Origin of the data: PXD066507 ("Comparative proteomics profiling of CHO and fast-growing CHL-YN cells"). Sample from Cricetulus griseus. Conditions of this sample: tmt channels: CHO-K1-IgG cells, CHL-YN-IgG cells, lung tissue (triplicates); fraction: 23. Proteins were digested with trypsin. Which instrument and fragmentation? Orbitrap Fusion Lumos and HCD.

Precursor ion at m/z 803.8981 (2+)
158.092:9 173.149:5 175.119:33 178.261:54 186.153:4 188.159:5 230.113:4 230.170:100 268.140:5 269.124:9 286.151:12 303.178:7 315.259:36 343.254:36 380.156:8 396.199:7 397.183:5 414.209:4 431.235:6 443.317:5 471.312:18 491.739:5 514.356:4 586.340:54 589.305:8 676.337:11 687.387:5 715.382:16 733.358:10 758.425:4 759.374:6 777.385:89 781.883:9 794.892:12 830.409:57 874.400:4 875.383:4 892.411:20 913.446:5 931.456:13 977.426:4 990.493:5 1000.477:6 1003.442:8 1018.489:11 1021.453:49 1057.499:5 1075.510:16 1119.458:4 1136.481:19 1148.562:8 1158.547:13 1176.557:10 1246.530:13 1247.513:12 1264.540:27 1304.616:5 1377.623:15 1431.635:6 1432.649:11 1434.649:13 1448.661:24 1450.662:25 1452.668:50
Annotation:
m/z 230.17: intact tag
m/z 777.39: y7
m/z 830.41: b5
m/z 586.34: b3
m/z 1021.45: y9
m/z 315.26: a1
m/z 343.25: b1
m/z 175.12: y1
m/z 1264.54: y11
m/z 892.41: y8
m/z 1136.48: y10
m/z 471.31: b2
m/z 1075.51: b8
m/z 715.38: b4
m/z 931.46: b6
m/z 1246.53: y11-H2O
m/z 1158.55: b9-H2O
m/z 1247.51: y11-NH3
m/z 794.89: p-H2O 2+
m/z 286.15: y2-NH3
m/z 1018.49: b7
m/z 676.34: y6
m/z 1176.56: b9
m/z 158.09: y1-NH3
m/z 589.31: y5
m/z 1003.44: y9-H2O
m/z 1148.56: a9
m/z 303.18: y2
m/z 759.37: y7-H2O
m/z 1000.48: b7-H2O
m/z 431.24: y3
m/z 1057.50: b8-H2O
m/z 990.49: a7
m/z 1304.62: b10
m/z 443.32: a2
m/z 687.39: a4
m/z 913.45: b6-H2O
m/z 230.11: internal-TQ
m/z 414.21: y3-NH3
m/z 874.40: y8-H2O
m/z 1119.46: y10-NH3
m/z 875.38: y8-NH3
First choice: (+229.16)-IQDEDTSGTQQR [almost certain]
Mods: a TMT 6/10/11-plex tag on the N-terminus
Calculated mass: 1605.7797 Da
Intensity explained: 73%
Bonds covered: 11 of 11
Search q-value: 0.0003
Measured neutral mass: 1605.782 Da
Order taken from the database: none